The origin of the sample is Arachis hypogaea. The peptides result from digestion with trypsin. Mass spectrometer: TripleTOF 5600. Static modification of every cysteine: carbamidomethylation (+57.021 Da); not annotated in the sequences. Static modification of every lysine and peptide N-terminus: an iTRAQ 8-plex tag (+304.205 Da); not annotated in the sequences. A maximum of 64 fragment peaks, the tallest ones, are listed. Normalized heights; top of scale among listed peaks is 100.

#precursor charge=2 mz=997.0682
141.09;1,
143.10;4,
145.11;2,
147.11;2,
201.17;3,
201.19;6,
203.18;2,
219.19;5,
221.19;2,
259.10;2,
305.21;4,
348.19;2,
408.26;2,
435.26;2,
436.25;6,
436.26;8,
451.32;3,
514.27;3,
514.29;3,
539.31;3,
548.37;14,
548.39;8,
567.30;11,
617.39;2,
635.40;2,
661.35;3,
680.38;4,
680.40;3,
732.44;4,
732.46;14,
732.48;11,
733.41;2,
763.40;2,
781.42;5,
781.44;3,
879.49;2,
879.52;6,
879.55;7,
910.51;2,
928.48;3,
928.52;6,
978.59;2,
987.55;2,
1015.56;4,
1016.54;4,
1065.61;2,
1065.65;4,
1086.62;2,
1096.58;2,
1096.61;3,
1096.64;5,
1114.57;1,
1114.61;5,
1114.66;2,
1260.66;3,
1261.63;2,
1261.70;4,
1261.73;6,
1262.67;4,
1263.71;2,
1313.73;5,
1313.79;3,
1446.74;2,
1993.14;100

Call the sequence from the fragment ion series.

The precursor ion (m/z 997.0682, charge 2+) has a neutral mass of 1992.122 Da.

y series, reading in from the C-terminus, initial value water plus a proton (19.018):
y1 451.32: +432.30 = K(+304.21)
y2 548.37: +97.05 = P
y3 635.40: +87.03 = S
y4 732.46: +97.06 = P
y5 879.52: +147.06 = F
y6 978.59: +99.07 = V
y7 1065.61: +87.02 = S
y9 1313.73: +248.12 = a gap consistent with F + T
Whole peptide (MH+) minus the last y ion: 679.40 = a stretch of undetermined residues

b series from the N-terminal end, starting value H+ (1.007):
b1 436.25: +435.24 = M with the terminal +304.21
b2 567.30: +131.05 = M
b3 680.38: +113.08 = L/I
b4 781.42: +101.04 = T
b5 928.48: +147.06 = F

The peptide in the match is MMLTFSVFPSPK, at 1992.104 Da by calculation. These steps cannot tell L from I.

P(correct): 0.99
Matched peaks: 408.26 a1; 436.25 b1; 451.32 y1; 539.31 a2; 548.37 y2; 567.30 b2; 617.39 y3-H2O; 635.40 y3; 680.38 b3; 732.46 y4; 763.40 b4-H2O; 781.42 b4; 879.52 y5; 928.48 b5; 978.59 y6; 1065.61 y7; 1096.58 b7-H2O; 1114.61 b7; 1313.73 y9